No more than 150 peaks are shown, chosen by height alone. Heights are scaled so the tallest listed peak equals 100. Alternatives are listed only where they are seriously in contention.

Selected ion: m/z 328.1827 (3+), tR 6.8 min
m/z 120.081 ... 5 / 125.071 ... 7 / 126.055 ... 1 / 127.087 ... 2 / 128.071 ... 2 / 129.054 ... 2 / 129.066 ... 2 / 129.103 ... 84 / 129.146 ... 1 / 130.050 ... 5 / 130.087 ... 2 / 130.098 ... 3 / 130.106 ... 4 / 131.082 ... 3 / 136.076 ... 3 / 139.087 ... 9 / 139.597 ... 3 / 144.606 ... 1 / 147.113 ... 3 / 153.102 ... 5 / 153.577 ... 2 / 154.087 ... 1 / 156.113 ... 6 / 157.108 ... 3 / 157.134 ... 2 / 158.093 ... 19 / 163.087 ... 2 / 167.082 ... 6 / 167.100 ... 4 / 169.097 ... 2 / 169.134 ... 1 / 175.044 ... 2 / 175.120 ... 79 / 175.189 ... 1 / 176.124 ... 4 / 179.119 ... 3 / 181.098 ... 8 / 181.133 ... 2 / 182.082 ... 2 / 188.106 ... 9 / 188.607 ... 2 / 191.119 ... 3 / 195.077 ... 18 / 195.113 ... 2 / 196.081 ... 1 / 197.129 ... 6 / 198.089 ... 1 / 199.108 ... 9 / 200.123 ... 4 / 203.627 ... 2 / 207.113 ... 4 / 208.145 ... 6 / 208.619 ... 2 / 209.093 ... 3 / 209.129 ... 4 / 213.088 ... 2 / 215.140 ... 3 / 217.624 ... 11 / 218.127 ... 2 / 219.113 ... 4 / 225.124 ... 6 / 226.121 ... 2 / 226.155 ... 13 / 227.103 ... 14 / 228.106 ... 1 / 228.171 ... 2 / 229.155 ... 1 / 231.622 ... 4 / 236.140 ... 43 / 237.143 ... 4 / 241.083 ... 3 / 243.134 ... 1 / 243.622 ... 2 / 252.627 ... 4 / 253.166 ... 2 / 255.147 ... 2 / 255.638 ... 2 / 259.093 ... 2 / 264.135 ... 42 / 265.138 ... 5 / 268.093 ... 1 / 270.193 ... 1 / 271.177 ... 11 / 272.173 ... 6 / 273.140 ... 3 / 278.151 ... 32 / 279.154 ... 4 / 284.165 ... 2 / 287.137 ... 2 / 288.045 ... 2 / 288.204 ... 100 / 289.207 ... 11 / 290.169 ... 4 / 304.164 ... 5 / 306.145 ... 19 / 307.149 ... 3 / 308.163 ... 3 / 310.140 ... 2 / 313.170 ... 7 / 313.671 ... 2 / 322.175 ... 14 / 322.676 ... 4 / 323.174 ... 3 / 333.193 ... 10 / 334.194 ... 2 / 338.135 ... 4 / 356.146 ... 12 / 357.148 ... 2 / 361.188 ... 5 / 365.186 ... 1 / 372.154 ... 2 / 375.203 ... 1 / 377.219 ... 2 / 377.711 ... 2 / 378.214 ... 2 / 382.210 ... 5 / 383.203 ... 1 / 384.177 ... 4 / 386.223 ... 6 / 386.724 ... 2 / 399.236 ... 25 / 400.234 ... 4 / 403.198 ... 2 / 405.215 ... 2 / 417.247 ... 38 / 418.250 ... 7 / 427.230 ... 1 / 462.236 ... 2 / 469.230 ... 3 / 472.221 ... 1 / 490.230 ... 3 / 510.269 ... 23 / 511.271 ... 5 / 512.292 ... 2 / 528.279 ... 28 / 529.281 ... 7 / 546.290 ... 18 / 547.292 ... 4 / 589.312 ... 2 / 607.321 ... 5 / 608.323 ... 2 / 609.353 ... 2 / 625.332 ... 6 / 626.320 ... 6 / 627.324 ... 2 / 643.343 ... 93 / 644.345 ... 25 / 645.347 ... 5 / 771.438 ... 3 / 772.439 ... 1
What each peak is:
m/z 144.606: y2 2+
m/z 157.108: y1-H2O
m/z 158.093: y1-NH3
m/z 175.120: y1
m/z 176.124: y1 M+1
m/z 195.077: b2-NH3
m/z 196.081: b2-NH3 M+1
m/z 199.108: int. PE-CO
m/z 200.123: y3-H2O 2+
m/z 209.093: int. PE-H2O
m/z 209.129: y3 2+
m/z 215.140: int. EL-CO
m/z 225.124: int. EL-H2O
m/z 226.155: int. PK
m/z 227.103: int. PE
m/z 228.106: int. PE M+1
m/z 241.083: int. EE-H2O
m/z 243.134: int. EL
m/z 259.093: int. EE
m/z 270.193: y2-H2O
m/z 271.177: y2-NH3
m/z 288.204: y2
m/z 289.207: y2 M+1
m/z 290.169: y7 3+
m/z 313.170: y5-H2O 2+
m/z 313.671: y5-H2O 2+ M+1
m/z 322.175: y5 2+
m/z 322.676: y5 2+ M+1
m/z 338.135: int. PEE-H2O
m/z 356.146: int. PEE
m/z 357.148: int. PEE M+1
m/z 377.219: y6-H2O 2+
m/z 377.711: y6-NH3 2+
m/z 378.214: y6-NH3 2+ M+1
m/z 386.223: y6 2+
m/z 386.724: y6 2+ M+1
m/z 399.236: y3-H2O
m/z 417.247: y3
m/z 418.250: y3 M+1
m/z 469.230: int. PEEL
m/z 528.279: y4-H2O
m/z 529.281: y4-H2O M+1
m/z 546.290: y4
m/z 547.292: y4 M+1
m/z 625.332: y5-H2O
m/z 626.320: y5-NH3
m/z 627.324: y5-NH3 M+1
m/z 643.343: y5
m/z 644.345: y5 M+1
m/z 645.347: y5 M+2
m/z 771.438: y6
m/z 772.439: y6 M+1
Proposed sequence: NPKPEELR
Confidence in the match: 99%
Mods: none
Chemical formula: C42H71N13O14
Monoisotopic mass: 981.5243 Da
Precursor error: +2.0 ppm
Matched intensity: 55%
Protein's organism: Homo sapiens
Neutral mass: 981.526 Da
Residues the ladder does not order: none

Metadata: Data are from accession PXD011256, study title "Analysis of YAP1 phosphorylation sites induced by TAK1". Species: Homo sapiens. Recorded for this sample: strain: HEK293T; material: cells; genotype: Flag-YAP with HA-TAK1 kinase-dead overexpression; extract: anti-Flag immunoprecipitate (YAP). Protease for the digest: trypsin. Fragmentation: HCD; instrument: LTQ Orbitrap Elite.